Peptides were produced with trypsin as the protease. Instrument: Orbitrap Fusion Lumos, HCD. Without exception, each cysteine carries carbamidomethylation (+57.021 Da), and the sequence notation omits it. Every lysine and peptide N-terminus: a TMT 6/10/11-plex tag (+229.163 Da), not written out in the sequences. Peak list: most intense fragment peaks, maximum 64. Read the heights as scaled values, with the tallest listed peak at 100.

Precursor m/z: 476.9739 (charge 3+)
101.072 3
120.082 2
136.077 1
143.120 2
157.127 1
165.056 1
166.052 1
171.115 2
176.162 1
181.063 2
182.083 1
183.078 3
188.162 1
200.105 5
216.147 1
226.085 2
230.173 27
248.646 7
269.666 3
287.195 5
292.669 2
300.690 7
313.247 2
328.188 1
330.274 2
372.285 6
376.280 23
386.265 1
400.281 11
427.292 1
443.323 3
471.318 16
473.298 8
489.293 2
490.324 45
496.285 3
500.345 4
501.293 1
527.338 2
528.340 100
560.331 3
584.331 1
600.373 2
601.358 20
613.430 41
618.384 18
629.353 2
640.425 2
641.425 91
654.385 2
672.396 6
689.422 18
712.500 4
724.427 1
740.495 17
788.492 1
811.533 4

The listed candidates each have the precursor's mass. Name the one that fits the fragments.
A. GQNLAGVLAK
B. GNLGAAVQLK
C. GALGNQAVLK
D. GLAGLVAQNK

Best fit: D
Series b and y, matched ions: 2 for A, 2 for B, 4 for C and 12 for D.

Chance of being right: 0.99
Fragment ions: 528.340 -> b4; 641.425 -> b5; 490.324 -> y2; 613.430 -> a5; 230.173 -> whole tag; 376.280 -> y1; 601.358 -> y3-NH3; 618.384 -> y3; 689.422 -> y4; 740.495 -> b6; 471.318 -> b3; 400.281 -> b2; 473.298 -> y2-NH3; 372.285 -> a2; 672.396 -> y4-NH3; 200.105 -> int AQ; 287.195 -> b1; 712.500 -> a6; 811.533 -> b7; 500.345 -> a4; 443.323 -> a3; 101.072 -> Q immonium; 143.120 -> int GL-CO; 600.373 -> y3-H2O; 171.115 -> int GL; 788.492 -> y5